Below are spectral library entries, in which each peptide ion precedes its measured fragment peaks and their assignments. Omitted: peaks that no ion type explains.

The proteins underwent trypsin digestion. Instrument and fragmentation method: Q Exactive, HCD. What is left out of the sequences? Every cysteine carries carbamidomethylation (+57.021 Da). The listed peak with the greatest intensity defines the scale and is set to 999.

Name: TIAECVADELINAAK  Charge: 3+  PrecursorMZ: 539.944
102.06,"201" "imm(E)"
129.10,"84" "y1-18"
130.09,"73" "y1-17"
133.04,"204" "imm(C(cam))"
147.11,"137" "y1"
173.09,"54" "int(AE-28)"
186.09,"65" "int(NA)"
187.07,"136" "int(AD)"
187.14,"999" "a2"
201.09,"132" "int(AE)"
215.14,"301" "b2"
217.08,"71" "int(DE-28)"
218.15,"153" "y2"
232.11,"156" "int(CV-28)"
245.08,"195" "int(DE)"
257.12,"91" "int(NAA)"
260.11,"60" "int(CV)"
286.18,"113" "b3"
289.19,"176" "y3"
290.08,"59" "int(EC)"
299.17,"121" "int(INA)"
316.11,"75" "int(ADE)"
358.16,"157" "int(DEL)"
361.12,"304" "int(AEC)"
386.20,"110" "y4-17"
403.23,"450" "y4"
415.22,"190" "b4"
429.20,"72" "int(ADEL)"
446.17,"56" "int(CVAD)"
460.19,"79" "int(AECV)"
516.32,"632" "y5"
557.24,"95" "b5-18"
575.25,"216" "b5"
629.40,"352" "y6"
656.31,"164" "b6-18"
674.32,"78" "b6"
740.42,"101" "y7-18"
758.44,"152" "y7"
860.38,"68" "b8"
873.47,"444" "y8"
926.48,"51" "y9-18"
944.51,"302" "y9"
Probability: 99%